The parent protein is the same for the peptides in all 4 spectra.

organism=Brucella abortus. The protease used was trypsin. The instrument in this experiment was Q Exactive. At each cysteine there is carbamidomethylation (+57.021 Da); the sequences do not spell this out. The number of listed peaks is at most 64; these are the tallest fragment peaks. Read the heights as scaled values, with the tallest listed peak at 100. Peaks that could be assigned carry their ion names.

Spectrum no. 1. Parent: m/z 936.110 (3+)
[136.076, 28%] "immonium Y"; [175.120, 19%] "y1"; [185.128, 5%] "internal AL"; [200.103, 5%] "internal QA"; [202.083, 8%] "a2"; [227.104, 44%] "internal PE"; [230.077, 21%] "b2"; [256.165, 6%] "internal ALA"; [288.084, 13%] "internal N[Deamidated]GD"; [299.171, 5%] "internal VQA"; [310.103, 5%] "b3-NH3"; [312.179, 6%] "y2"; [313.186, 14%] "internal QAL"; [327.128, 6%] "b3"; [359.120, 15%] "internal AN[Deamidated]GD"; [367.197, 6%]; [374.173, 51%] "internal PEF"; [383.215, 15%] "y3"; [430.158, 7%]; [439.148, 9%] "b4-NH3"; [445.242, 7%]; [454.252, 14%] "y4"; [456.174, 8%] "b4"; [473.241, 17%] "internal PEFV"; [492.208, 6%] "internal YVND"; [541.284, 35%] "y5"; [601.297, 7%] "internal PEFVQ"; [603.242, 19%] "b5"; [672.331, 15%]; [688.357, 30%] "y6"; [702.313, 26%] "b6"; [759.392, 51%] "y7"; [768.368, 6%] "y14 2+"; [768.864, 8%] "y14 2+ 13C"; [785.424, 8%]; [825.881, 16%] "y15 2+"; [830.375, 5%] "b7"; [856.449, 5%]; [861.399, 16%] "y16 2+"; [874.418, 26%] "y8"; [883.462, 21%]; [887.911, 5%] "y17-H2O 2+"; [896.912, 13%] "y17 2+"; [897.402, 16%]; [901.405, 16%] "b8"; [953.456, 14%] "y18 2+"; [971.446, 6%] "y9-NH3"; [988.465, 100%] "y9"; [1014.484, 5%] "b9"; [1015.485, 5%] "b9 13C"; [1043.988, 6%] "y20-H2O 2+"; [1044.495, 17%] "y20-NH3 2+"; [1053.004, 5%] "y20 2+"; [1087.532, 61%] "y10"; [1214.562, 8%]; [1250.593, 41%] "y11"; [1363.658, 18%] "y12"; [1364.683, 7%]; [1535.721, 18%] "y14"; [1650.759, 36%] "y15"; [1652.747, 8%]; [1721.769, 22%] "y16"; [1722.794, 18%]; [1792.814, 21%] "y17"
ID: NDPEFVQALAAN[Deamidated]GDLYVNDAFSAAHR
Chance of being right: 0.99

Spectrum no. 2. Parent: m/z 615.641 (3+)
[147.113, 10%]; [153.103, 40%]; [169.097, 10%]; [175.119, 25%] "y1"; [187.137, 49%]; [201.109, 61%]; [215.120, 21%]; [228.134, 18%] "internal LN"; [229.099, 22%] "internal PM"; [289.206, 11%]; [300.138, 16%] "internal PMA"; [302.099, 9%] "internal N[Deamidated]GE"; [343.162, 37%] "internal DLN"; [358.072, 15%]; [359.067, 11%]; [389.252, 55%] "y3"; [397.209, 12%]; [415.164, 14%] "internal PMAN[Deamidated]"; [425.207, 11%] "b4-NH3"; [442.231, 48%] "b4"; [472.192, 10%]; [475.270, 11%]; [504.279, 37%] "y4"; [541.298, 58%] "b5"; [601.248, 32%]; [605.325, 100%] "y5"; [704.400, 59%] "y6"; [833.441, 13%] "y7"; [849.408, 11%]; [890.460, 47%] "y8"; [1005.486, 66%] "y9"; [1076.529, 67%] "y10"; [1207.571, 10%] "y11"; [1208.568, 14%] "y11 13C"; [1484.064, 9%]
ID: VDLNVPMAN[Deamidated]GEVTDLTR
Chance of being right: 0.99

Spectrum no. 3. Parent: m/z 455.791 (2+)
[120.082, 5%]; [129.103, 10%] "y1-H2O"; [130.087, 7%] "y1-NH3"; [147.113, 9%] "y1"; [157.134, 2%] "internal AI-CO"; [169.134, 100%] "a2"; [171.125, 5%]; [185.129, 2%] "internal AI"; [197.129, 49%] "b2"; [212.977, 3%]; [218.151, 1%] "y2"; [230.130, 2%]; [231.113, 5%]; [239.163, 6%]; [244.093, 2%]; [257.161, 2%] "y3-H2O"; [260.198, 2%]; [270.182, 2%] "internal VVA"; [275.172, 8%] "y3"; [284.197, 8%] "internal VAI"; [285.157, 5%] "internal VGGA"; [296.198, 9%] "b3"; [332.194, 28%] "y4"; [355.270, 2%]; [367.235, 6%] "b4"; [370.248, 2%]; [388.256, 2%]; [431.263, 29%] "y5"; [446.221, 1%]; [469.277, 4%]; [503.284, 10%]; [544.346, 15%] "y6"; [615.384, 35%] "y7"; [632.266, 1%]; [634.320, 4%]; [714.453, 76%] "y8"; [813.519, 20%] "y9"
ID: PVVAIVGGAK
Chance of being right: 0.99

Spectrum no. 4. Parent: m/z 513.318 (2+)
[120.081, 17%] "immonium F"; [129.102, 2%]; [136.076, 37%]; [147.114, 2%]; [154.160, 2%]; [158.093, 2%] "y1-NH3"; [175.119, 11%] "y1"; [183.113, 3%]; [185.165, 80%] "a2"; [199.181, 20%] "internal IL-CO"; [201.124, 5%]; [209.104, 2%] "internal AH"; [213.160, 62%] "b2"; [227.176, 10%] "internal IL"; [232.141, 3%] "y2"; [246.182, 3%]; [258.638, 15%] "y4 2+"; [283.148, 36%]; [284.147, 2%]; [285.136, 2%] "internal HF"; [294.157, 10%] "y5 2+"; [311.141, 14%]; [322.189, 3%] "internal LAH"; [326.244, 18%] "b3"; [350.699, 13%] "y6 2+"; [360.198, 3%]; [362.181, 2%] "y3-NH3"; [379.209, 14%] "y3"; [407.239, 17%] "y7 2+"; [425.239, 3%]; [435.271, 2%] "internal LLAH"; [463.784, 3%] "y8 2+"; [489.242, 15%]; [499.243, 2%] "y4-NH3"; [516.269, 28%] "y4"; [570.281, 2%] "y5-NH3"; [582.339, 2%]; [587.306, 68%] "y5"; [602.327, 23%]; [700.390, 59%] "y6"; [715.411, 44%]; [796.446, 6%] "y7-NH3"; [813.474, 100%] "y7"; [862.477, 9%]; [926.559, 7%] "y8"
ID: VILLAHFGR
Chance of being right: 0.99

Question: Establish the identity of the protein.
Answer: Phosphoglycerate kinase (pgk, Q9L560).

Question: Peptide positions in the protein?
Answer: VDLNVPMANGEVTDLTR (20-36), VILLAHFGR (54-62), NDPEFVQALAANGDLYVNDAFSAAHR (126-151), PVVAIVGGAK (188-197).

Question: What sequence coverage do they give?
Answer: 62 of 396 residues (16%).